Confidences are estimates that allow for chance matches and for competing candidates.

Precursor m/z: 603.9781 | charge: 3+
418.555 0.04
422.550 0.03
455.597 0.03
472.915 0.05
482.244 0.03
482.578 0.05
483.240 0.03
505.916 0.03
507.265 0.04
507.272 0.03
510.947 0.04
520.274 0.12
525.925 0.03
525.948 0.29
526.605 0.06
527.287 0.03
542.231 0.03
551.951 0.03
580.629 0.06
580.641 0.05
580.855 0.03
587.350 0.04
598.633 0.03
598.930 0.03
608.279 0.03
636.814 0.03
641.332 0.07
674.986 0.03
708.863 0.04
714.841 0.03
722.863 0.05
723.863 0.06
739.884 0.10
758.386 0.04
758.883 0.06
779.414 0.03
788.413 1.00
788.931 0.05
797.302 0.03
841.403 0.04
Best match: AYPDTHRHRLGPNYL
Chance of being right: 0.90
Mods: none | Chemical formula: C81H120N26O22 | Theoretical neutral mass: 1808.9070 Da | Precursor mass error: +3.0 ppm | Matched intensity: 44% | Bond coverage: 4 of 14 | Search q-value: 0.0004 | Order not shown by the fragments: A1-Y2, D4-R7, H8-N13, Y14-L15
Explained peaks:
739.884,y12++
758.386,b13++
758.883,b13++ isotope
779.414,y13-H2O++
788.413,y13++
841.403,b7+

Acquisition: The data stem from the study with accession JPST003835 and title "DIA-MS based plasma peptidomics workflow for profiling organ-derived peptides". Sample species: Mus musculus. Recorded for this sample: material: liver; extract: endogenous peptide extract. Take into account that no protease digestion was applied to these peptides. MS/MS acquired on timsTOF HT.